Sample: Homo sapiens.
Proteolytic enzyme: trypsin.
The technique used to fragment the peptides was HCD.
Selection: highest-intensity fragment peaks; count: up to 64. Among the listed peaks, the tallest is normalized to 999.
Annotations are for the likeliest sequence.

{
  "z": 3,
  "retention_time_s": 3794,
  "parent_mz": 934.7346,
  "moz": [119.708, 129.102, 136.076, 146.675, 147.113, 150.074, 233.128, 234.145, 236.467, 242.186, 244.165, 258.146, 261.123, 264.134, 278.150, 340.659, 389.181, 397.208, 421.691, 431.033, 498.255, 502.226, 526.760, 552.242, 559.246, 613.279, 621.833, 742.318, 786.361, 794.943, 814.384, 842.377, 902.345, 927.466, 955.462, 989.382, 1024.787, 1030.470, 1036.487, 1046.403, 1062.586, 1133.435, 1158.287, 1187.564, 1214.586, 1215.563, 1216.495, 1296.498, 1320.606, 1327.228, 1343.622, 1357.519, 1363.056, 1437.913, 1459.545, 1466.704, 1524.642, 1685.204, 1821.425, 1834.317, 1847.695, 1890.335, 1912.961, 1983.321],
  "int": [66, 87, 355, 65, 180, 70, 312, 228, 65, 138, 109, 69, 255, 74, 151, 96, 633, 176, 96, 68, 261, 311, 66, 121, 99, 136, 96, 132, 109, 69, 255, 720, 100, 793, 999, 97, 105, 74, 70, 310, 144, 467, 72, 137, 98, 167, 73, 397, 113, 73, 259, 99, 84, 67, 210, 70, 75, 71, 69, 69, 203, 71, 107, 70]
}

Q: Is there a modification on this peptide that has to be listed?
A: Yes. Present: carbamidomethylation on C17 and deamidation on N19.

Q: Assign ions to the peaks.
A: 129.102 -> y1-H2O+, 136.076 -> imm(Y), 147.113 -> y1+, 233.128 -> internal PY-CO, 234.145 -> y2+, 261.123 -> internal PY, 389.181 -> internal PYQ, 397.208 -> y3+, 421.691 -> b7++, 498.255 -> y4+, 502.226 -> b4+, 526.760 -> b9++, 552.242 -> internal PYQY, 559.246 -> b5+, 613.279 -> y5+, 742.318 -> y6+, 814.384 -> a7+, 842.377 -> b7+, 902.345 -> y7+, 927.466 -> a8+, 955.462 -> b8+, 989.382 -> y8+, 1046.403 -> y9+, 1133.435 -> y10+, 1215.563 -> b10+, 1296.498 -> y11+, 1343.622 -> b11+, 1459.545 -> y12+

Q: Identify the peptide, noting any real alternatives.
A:
1. TREDGPWIPYQYYSGSC[+57.0215]EN[+0.9840]TYSK 99%